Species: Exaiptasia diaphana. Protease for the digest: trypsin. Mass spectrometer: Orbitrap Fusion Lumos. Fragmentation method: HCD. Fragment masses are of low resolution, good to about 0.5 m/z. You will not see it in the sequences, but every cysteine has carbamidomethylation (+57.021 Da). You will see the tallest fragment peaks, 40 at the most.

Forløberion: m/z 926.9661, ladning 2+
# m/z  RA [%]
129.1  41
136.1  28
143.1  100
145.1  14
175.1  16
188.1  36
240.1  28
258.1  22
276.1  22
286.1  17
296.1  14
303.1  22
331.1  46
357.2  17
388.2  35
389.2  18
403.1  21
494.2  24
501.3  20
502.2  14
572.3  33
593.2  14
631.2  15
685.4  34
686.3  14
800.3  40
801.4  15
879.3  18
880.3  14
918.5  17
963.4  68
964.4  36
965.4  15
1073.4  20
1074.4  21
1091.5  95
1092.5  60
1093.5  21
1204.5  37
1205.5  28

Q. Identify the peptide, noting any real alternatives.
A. TASGGQM(ox)IQYDIALGGVR (confidence 99%)

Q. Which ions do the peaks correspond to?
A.
136.1  imm. Y
145.1  a(2)
175.1  y(1)
331.1  y(3)
388.2  y(4)
501.3  y(5)
502.2  b(6)
572.3  y(6)
631.2  b(7)-H2O
685.4  y(7)
686.3  y(7) isotope
800.3  y(8)
801.4  y(8) isotope
963.4  y(9)
964.4  y(9) isotope
1074.4  y(10)-NH3
1091.5  y(10)
1092.5  y(10) isotope
1204.5  y(11)
1205.5  y(11) isotope

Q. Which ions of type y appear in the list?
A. y1, y3, y4, y5, y6, y7, y8, y9, y10 and y11.

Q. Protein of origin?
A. DOMON domain-containing protein (A0A913XCP0), residues 67 to 84.

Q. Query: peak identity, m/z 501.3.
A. m/z 501.3 = y(5); the last 5 residues (LGGVR), charge 1+.